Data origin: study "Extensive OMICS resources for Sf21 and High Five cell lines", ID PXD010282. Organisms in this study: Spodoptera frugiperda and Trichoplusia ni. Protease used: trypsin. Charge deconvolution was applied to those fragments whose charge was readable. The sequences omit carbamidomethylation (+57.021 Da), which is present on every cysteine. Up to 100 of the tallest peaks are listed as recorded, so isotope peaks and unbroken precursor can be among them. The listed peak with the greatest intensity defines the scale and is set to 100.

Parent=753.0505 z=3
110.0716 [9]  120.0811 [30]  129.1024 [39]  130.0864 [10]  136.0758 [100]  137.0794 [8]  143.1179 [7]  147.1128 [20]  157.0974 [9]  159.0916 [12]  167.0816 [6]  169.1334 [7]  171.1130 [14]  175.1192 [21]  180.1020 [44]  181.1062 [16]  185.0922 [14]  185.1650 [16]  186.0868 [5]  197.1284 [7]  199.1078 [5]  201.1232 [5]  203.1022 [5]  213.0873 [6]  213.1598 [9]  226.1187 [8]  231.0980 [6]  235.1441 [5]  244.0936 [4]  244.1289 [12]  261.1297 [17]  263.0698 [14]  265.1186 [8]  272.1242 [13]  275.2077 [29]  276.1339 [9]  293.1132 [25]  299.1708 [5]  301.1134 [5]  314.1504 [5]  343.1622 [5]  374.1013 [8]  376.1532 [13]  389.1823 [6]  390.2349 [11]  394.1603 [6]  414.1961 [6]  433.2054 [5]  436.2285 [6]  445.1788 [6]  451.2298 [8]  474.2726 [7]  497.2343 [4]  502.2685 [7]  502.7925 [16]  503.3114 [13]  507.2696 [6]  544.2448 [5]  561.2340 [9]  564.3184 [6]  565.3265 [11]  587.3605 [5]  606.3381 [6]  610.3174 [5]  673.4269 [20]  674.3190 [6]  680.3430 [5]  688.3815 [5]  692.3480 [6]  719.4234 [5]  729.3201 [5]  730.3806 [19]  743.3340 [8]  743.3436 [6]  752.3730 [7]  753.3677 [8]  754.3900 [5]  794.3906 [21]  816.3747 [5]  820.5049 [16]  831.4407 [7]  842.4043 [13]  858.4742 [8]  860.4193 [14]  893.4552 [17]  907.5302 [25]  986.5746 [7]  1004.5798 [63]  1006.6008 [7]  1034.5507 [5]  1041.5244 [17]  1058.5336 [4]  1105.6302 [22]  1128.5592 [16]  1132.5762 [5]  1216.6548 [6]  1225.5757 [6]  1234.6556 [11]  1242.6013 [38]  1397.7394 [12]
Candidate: LGQDM(ox)LSVYETPSFGLLDKK
Estimated confidence: confident, 99%
Other candidates: none in contention
Modified residues: oxidation on M5; Elemental formula: C101H161N23O33S; Monoisotopic mass: 2256.1348 Da; Matched intensity: 59%; Backbone bonds with an ion: 16 of 19; Protein's organism: Spodoptera frugiperda; Measured neutral mass: 2256.130 Da; Residues whose order the peaks leave open: L1-G2, S7-V8, G15-L16
Peak identities:
* 136.0758 = immonium Y
* 1004.5798 = y9
* 129.1024 = y1-H2O
* 120.0811 = immonium F
* 275.2077 = y2
* 293.1132 = int. YE
* 907.5302 = y8
* 1105.6302 = y10
* 147.1128 = y1
* 673.4269 = y6
* 502.7925 = y9^2
* 820.5049 = y7
* 860.4193 = b8
* 263.0698 = int. DM(ox)
* 185.0922 = int. PS
* 171.1130 = b2
* 376.1532 = int. DM(ox)L
* 842.4043 = b8-H2O
* 503.3114 = y4
* 1397.7394 = y12
* 244.1289 = int. DK
* 1234.6556 = y11
* 390.2349 = y3
* 130.0864 = y1-NH3
* 561.2340 = b5
* 157.0974 = int. PS-CO
* 265.1186 = int. YE-CO
* 137.0794 = immonium Y iso1
* 986.5746 = y9-H2O
* 143.1179 = a2
* 502.2685 = int. PSFGL
* 414.1961 = b4
* 213.0873 = int. ET-H2O
* 674.3190 = b6
* 231.0980 = int. ET
* 394.1603 = int. YET
* 743.3436 = b7-H2O
* 167.0816 = int. PS-H2O
* 1216.6548 = y11-H2O
* 389.1823 = int. PSFG
* 201.1232 = int. LS
* 203.1022 = int. ET-CO
* 299.1708 = b3
* 301.1134 = int. GQD
* 186.0868 = int. GQ
* 610.3174 = b6-CH4SO
* 433.2054 = int. TPSF
* 199.1078 = int. TP
* 244.0936 = int. QD
* 497.2343 = b5-CH4SO